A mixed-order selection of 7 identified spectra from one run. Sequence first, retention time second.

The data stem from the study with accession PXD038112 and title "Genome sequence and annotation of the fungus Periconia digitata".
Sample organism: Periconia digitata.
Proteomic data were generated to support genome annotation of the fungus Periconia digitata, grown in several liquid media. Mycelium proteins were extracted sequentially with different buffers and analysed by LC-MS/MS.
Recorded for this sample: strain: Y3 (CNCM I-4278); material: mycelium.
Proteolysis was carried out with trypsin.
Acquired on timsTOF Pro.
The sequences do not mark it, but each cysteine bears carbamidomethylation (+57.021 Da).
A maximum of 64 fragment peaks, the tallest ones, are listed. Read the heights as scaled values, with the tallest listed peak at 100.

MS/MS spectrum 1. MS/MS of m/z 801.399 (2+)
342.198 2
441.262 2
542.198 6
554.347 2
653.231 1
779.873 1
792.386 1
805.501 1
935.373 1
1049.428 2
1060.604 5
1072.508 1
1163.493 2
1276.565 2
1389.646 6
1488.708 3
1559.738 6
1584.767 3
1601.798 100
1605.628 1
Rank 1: LVLLDLHQQPECH
How sure: firm, 99%
What each peak is: 542.198 = y_4; 935.373 = y_7; 1163.493 = y_9; 1276.565 = y_10; 1389.646 = y_11; 1488.708 = y_12; 554.347 = b_5; 1060.604 = b_9; 653.231 = y_5-NH3; 792.386 = prec-H2O^2; 1601.798 = prec
Eluted at 28.3 min

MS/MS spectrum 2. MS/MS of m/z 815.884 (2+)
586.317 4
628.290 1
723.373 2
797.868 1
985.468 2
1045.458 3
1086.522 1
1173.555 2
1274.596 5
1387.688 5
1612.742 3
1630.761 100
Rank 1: GGEITSTFDHPENVK
How sure: firm, 99%
What each peak is: 586.317 = y_5; 723.373 = y_6; 985.468 = y_8; 1086.522 = y_9; 1173.555 = y_10; 1274.596 = y_11; 1387.688 = y_12; 1045.458 = b_10; 628.290 = b_7-H2O; 1630.761 = prec
Eluted at 17.3 min

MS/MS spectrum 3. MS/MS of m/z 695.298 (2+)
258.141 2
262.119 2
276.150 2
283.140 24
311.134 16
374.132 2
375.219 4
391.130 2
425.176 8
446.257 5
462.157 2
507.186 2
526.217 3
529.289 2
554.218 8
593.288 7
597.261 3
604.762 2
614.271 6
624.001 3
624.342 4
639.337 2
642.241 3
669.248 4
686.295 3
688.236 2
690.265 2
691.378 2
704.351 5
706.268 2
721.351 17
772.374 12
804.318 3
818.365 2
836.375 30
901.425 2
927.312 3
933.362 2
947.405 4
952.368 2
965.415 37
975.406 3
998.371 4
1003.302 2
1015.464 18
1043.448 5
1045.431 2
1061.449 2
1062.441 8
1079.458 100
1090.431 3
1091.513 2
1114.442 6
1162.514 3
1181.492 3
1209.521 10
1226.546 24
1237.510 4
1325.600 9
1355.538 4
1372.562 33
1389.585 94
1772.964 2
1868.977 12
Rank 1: YFNEDQM(+15.99)AVEK
How sure: firm, 99%
What each peak is: 276.150 = y_2; 375.219 = y_3; 446.257 = y_4; 593.288 = y_5; 721.351 = y_6; 836.375 = y_7; 965.415 = y_8; 1079.458 = y_9; 1226.546 = y_10; 311.134 = b_2; 425.176 = b_3; 554.218 = b_4; 669.248 = b_5; 1114.442 = b_9; 258.141 = y_2-H2O; 529.289 = y_5-CH4SO; 772.374 = y_7-CH4SO; 818.365 = y_7-H2O; 947.405 = y_8-H2O; 1015.464 = y_9-CH4SO; 1061.449 = y_9-H2O; 1062.441 = y_9-NH3; 1209.521 = y_10-NH3; 604.762 = y_10-H2O^2; 927.312 = b_7-NH3; 283.140 = a_2; 686.295 = prec-H2O^2; 1389.585 = prec
Eluted at 14.0 min

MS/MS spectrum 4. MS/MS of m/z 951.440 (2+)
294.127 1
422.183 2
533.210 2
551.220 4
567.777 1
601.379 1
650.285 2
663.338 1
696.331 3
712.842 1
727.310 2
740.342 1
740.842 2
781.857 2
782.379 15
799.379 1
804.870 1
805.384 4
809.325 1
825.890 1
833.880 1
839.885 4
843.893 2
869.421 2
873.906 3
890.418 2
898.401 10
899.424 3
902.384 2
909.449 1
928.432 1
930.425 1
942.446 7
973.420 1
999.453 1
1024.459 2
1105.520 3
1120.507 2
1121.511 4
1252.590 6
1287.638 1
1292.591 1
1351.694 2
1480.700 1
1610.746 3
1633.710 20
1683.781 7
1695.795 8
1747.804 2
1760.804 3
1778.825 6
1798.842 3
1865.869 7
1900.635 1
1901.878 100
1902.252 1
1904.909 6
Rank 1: FAPIHTDPPEFVEQSTS
How sure: firm, 99%
What each peak is: 294.127 = y_3; 422.183 = y_4; 551.220 = y_5; 650.285 = y_6; 1120.507 = y_10; 1683.781 = y_15; 782.379 = b_7; 1105.520 = b_10; 1252.590 = b_11; 1480.700 = b_13; 740.842 = b_13^2; 804.870 = b_14^2; 1695.795 = b_15; 533.210 = y_5-H2O; 833.880 = y_15-NH3^2; 839.885 = b_15-NH3^2; 1778.825 = b_16-H2O; 890.418 = b_16-NH3^2; 942.446 = prec-H2O^2; 1901.878 = prec
Eluted at 30.7 min

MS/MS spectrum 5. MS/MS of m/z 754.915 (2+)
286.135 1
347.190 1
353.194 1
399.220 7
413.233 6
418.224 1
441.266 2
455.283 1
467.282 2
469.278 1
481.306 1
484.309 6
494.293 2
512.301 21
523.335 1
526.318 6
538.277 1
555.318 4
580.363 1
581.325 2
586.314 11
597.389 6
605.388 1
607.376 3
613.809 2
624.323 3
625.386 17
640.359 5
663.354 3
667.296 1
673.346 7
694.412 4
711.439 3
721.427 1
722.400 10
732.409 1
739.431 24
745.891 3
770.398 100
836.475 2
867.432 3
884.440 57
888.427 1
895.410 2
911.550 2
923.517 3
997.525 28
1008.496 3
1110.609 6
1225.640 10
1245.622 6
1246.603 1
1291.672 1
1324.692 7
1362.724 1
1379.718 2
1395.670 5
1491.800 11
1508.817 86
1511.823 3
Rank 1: LAVDLLNPSPAAEAK
How sure: firm, 99%
What each peak is: 347.190 = y_3; 418.224 = y_4; 586.314 = y_6; 673.346 = y_7; 770.398 = y_8; 884.440 = y_9; 997.525 = y_10; 1110.609 = y_11; 1225.640 = y_12; 1324.692 = y_13; 399.220 = b_4; 512.301 = b_5; 625.386 = b_6; 739.431 = b_7; 836.475 = b_8; 923.517 = b_9; 1291.672 = b_13; 1362.724 = b_14; 494.293 = b_5-H2O; 607.376 = b_6-H2O; 721.427 = b_7-H2O; 722.400 = b_7-NH3; 484.309 = a_5; 597.389 = a_6; 711.439 = a_7; 1508.817 = prec; 286.135 = AVD internal; 441.266 = VDLL internal
Eluted at 31.4 min

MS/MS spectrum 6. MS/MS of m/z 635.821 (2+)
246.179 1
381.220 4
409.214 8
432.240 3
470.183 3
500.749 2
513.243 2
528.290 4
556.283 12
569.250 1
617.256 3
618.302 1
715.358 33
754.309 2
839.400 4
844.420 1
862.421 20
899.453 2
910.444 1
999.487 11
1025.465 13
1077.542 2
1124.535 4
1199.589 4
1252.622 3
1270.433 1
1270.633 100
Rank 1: ASLHFPADADVK
How sure: firm, 99%
What each peak is: 246.179 = y_2; 432.240 = y_4; 618.302 = y_6; 715.358 = y_7; 862.421 = y_8; 999.487 = y_9; 1199.589 = y_11; 409.214 = b_4; 556.283 = b_5; 839.400 = b_8; 910.444 = b_9; 1025.465 = b_10; 513.243 = b_10^2; 1124.535 = b_11; 844.420 = y_8-H2O; 381.220 = a_4; 528.290 = a_5; 1270.633 = prec; 470.183 = PADAD internal; 569.250 = PADADV internal
Eluted at 19.9 min

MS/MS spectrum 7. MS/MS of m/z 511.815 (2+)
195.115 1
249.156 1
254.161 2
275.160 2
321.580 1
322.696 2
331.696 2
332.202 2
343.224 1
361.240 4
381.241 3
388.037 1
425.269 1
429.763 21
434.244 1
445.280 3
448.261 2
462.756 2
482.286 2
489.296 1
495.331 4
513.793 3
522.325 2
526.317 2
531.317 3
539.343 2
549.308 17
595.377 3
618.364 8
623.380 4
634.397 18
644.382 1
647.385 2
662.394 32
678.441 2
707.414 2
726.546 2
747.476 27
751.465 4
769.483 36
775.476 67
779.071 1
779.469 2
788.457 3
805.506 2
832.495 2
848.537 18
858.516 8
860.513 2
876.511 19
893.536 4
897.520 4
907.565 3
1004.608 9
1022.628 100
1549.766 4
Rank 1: PRPPTLLTK
How sure: firm, 98%
What each peak is: 361.240 = y_3; 769.483 = y_7; 254.161 = b_2; 448.261 = b_4; 549.308 = b_5; 275.160 = b_5^2; 662.394 = b_6; 331.696 = b_6^2; 775.476 = b_7; 876.511 = b_8; 751.465 = y_7-H2O; 907.565 = y_8-H2O; 644.382 = b_6-H2O; 322.696 = b_6-H2O^2; 858.516 = b_8-H2O; 429.763 = b_8-H2O^2; 634.397 = a_6; 1022.628 = prec; 522.325 = PPTLL internal; 526.317 = PTLLT internal
Eluted at 12.8 min